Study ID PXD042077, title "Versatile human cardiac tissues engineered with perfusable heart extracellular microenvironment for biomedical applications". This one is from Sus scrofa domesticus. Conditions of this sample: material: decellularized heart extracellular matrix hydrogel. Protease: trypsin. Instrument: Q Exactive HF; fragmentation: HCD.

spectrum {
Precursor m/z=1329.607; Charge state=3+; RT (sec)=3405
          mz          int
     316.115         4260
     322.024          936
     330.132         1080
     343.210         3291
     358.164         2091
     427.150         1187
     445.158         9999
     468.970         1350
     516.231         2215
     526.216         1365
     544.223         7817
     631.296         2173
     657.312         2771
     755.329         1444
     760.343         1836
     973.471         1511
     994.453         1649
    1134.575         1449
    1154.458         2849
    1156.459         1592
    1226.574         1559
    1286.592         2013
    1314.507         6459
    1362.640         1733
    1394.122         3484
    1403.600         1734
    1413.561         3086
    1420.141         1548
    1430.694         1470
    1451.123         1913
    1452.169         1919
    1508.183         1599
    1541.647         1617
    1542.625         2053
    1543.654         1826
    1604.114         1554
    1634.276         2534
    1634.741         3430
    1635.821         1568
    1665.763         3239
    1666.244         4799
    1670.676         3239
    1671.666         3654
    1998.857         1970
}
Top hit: DAEEVISQTIDTIADM(ox)IKNNVEQVC(cam)C(cam)SFEC(cam)QPAR (high)
PTMs: oxidation on M16, carbamidomethylation on C25, carbamidomethylation on C26 and carbamidomethylation on C30
Formula: C163H264N46O62S4
Intensity explained: 60%
Cleavages seen: 14 of 33
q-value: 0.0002
Protein: Collagen alpha-1(VI) chain (LOC100623720, A0A8D1S3E5)
Species: Sus scrofa
Residues whose order the peaks leave open: D1-E3, S7-I10, D11-V21, S27-F28, C30-Q31, P32-R34
Fragment matches: 445.158: b4, 544.223: b5, 1314.507: y10, 316.115: b3, 1671.666: y13 13C, 343.210: y3, 1665.763: y28++, 1670.676: y13, 1413.561: y11, 1154.458: y9, 657.312: b6, 516.231: a5, 631.296: y5, 358.164: internal EEV, 1451.123: y24++, 760.343: y6, 994.453: y8, 1541.647: y12, 526.216: b5-H2O, 427.150: b4-H2O, 330.132: internal AEE